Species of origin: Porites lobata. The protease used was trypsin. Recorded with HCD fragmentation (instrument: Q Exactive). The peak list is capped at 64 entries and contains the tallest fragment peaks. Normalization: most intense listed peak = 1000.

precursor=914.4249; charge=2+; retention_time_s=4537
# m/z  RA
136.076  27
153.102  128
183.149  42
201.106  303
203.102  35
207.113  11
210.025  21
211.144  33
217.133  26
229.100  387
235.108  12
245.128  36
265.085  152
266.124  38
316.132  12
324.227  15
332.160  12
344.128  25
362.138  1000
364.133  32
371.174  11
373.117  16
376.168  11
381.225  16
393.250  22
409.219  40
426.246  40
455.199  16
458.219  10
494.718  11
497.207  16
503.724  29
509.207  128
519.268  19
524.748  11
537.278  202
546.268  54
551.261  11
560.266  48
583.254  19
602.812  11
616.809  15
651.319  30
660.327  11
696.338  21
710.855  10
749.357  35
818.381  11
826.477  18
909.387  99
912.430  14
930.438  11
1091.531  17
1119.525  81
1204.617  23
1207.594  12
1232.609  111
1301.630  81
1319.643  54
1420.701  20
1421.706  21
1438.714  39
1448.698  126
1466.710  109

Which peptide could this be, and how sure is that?
ASIHQPDC(cam)PLLSFPMD (very strong, 99%)

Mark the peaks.
183.149 internal PL-28, 201.106 internal PM-28, 207.113 internal SF-28, 211.144 internal PL, 217.133 internal FP-28, 229.100 internal PM, 235.108 internal SF, 245.128 internal FP, 265.085 y2, 266.124 internal HQ, 324.227 internal PLL, 332.160 internal SFP, 344.128 y3-18, 362.138 y3, 371.174 internal C(cam)PL, 373.117 internal PDC(cam), 376.168 internal FPM, 381.225 a4, 409.219 b4, 455.199 b8^2, 494.718 b9-18^2, 503.724 b9^2, 509.207 y4, 519.268 b5-18, 537.278 b5, 551.261 b10-18^2, 560.266 b10^2, 583.254 internal PDC(cam)PL, 616.809 b11^2, 651.319 b12-18^2, 660.327 b12^2, 696.338 internal PDC(cam)PLL, 749.357 b7, 909.387 b8, 1091.531 a10, 1119.525 b10, 1204.617 a11, 1232.609 b11, 1301.630 b12-18, 1319.643 b12, 1438.714 a13, 1448.698 b13-18, 1466.710 b13

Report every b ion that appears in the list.
b4, b5, b7, b8, b9, b10, b11, b12 and b13.